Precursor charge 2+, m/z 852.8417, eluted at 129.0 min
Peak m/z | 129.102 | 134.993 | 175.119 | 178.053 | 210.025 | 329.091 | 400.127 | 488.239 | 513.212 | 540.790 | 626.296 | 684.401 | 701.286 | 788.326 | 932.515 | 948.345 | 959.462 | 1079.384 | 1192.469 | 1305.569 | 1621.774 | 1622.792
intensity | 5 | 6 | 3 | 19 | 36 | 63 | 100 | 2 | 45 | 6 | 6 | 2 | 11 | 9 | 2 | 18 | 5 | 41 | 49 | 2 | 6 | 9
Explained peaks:
m/z 400.127: b4
m/z 329.091: b3
m/z 1192.469: y9
m/z 513.212: b5
m/z 1079.384: y8
m/z 948.345: y7
m/z 701.286: y5
m/z 788.326: y6
m/z 626.296: b6
m/z 129.102: y1-H2O
m/z 1305.569: y10
Proposed peptide: C[Carbamidomethyl]N[Ammonia-loss]AAIIMC[Carbamidomethyl]SPC[Carbamidomethyl]C[Carbamidomethyl]HK [more likely than not]

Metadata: This one is from Pseudomonas putida KT2440. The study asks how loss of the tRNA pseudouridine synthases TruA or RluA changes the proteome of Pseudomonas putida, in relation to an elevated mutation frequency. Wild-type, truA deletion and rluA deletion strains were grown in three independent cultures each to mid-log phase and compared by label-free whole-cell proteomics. Recorded for this sample: strain: PaW85 (KT2440 isogenic); material: whole cells; genotype: truA deletion; medium: M9 glucose + casamino acids; time: mid-log phase. Proteins were subjected to digestion with trypsin. The instrument was LTQ Orbitrap XL.